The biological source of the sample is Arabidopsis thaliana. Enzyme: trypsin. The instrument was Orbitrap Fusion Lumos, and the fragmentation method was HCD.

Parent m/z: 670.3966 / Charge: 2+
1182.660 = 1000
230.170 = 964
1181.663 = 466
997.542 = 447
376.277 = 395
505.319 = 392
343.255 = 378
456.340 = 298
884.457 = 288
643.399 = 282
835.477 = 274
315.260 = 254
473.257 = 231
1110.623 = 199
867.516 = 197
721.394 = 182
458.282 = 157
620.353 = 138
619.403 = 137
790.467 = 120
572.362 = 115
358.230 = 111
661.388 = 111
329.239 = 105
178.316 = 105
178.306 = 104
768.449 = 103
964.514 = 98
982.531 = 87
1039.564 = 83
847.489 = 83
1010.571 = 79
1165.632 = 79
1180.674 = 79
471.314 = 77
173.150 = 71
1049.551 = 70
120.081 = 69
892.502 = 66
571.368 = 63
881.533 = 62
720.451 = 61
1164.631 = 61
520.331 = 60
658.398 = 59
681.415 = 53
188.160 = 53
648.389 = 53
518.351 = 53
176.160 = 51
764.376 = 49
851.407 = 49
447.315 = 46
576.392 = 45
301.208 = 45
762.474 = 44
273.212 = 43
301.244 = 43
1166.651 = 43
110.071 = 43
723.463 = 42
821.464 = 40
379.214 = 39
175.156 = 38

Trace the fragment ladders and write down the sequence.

Neutral mass 1338.779 Da (precursor m/z 670.3966, 2+).

Take water plus a proton (19.018) as the start and read the y series from the C-terminus:
y1 376.277: +357.259 = K(+229.16)
y2 505.319: +129.042 = E
y3 620.353: +115.034 = D
y4 721.394: +101.041 = T
y5 884.457: +163.063 = Y
y6 997.542: +113.085 = L/I
From the last y ion to the whole peptide (MH+): 342.24 = L/I with the terminal +229.16

b series, read from the N-terminus, beginning at a proton (1.007):
b1 343.255: +342.248 = L/I with the terminal +229.16
b2 456.340: +113.085 = L/I
b3 619.403: +163.063 = Y
b4 720.451: +101.048 = T
b5 835.477: +115.026 = D
b6 964.514: +129.037 = E
Interval from the last b ion to the full peptide (MH+ less H2O): 357.26 = K(+229.16)

The assignment is [TMT6plex]-ILYTDEK[TMT6plex], and calculation gives its mass as 1338.780 Da. These steps cannot tell L from I.

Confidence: almost certain, 99%
Ions assigned:
- y(1), 376.277
- y(2), 505.319
- y(3), 620.353
- y(4), 721.394
- y(5), 884.457
- y(6), 997.542
- b(1), 343.255
- b(2), 456.340
- b(3), 619.403
- b(4), 720.451
- b(5), 835.477
- b(6), 964.514
- a(1), 315.260
- p-H2O++, 661.388
- whole tag, 230.170
Another precursor seems to contribute: [TMT6plex]-AGDGSFSLK[TMT6plex], charge 2, m/z 670.39; its peaks: b(2) 358.230, b(3) 473.257, y(3) 576.392, y(4) 723.463, b(6) 764.376, b(7) 851.407, y(6) 867.516, y(8) 1039.564